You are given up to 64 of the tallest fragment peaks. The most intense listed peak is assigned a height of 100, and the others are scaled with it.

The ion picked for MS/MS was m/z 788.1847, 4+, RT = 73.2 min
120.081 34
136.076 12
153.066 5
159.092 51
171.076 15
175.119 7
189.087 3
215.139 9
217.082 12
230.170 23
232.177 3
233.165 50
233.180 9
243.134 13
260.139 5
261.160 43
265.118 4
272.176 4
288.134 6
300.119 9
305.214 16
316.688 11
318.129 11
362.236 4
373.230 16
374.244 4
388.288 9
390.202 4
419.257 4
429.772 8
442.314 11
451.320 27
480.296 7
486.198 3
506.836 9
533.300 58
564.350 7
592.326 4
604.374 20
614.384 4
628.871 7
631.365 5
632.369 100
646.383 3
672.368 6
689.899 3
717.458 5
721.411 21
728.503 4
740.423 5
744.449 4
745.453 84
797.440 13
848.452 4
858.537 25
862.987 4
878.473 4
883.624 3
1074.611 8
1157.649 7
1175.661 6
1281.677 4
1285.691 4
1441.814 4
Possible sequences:
1. (tmtpro)-GGNVLITDTWISM(ox)GQEDEK(tmtpro)K(tmtpro) - 90%
Chemical formula: C119[13C]21H228N28[15N]6O44S | Monoisotopic mass: 3148.6896 Da | Mass error: +6.4 ppm | Share of listed intensity explained: 60% | Bond coverage: 14 of 19 | Source protein: Ornithine transcarbamylase, mitochondrial (Otc, P00481) | Observed mass: 3148.710 Da
Assigned peaks:
451.320 y1
883.624 y2
442.314 y2^2+
506.836 y3^2+
564.350 y4^2+
628.871 y5^2+
1441.814 y7
721.411 y7^2+
362.236 b1
419.257 b2
533.300 b3
632.369 b4
745.453 b5
858.537 b6
1074.611 b8
1175.661 b9
1157.649 b9-H2O
604.374 a4
717.458 a5
189.087 int. TD-CO
215.139 int. IT
217.082 int. TD
260.139 int. TW-CO
288.134 int. TW
300.119 int. TDT-H2O
318.129 int. TDT
159.092 Imm-W
305.214 whole tag

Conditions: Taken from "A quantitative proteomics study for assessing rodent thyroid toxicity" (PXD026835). Source organism: Rattus norvegicus. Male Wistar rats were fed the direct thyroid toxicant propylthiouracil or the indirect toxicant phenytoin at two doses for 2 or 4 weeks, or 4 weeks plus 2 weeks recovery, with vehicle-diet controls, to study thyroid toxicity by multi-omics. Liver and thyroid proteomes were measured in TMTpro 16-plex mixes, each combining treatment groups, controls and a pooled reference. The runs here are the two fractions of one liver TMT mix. Experimental condition: strain: Wistar (RjHan:WI), male; material: liver; fraction: 2. Enzyme used for proteolysis: trypsin. How were the spectra acquired? On Q Exactive HF, using HCD.